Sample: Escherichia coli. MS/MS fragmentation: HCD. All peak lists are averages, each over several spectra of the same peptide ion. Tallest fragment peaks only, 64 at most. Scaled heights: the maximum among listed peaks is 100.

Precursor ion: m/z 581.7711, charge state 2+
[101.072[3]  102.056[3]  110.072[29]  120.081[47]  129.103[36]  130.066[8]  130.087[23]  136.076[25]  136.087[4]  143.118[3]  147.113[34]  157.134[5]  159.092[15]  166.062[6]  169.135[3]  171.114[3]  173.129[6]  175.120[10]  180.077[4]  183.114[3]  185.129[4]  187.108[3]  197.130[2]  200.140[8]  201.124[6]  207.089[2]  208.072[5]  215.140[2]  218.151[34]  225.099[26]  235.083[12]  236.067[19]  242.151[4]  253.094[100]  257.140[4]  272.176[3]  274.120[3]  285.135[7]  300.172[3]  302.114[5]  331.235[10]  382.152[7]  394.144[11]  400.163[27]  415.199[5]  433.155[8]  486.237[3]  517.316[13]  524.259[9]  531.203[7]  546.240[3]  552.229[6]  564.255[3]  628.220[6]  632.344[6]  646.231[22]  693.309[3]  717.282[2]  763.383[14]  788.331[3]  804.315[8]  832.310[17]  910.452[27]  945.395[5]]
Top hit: DHFMDWLAK - 99%
Molecular formula: C54H75N13O14S; Theoretical neutral mass: 1161.5277 Da; Bond coverage: 8 of 8; From protein: Formate acetyltransferase 1 (pflB, P09373)
Peak labels: 147.113 [y1], 218.151 [y2], 331.235 [y3], 517.316 [y4], 632.344 [y5], 763.383 [y6], 910.452 [y7], 524.259 [y8++], 253.094 [b2], 400.163 [b3], 531.203 [b4], 646.231 [b5], 832.310 [b6], 945.395 [b7], 129.103 [y1-H2O], 130.087 [y1-NH3], 200.140 [y2-H2O], 201.124 [y2-NH3], 235.083 [b2-H2O], 382.152 [b3-H2O], 628.220 [b5-H2O], 225.099 [a2], 804.315 [a6], 157.134 [internal LA-CO], 185.129 [internal LA], 257.140 [internal HF-CO], 272.176 [internal WL-CO], 274.120 [internal DW-CO], 285.135 [internal HF], 300.172 [internal WL], 302.114 [internal DW], 394.144 [internal FMD], 415.199 [internal DWL], 433.155 [internal MDW], 486.237 [internal DWLA], 546.240 [internal MDWL], 110.072 [imm(H)], 120.081 [imm(F)], 159.092 [imm(W)]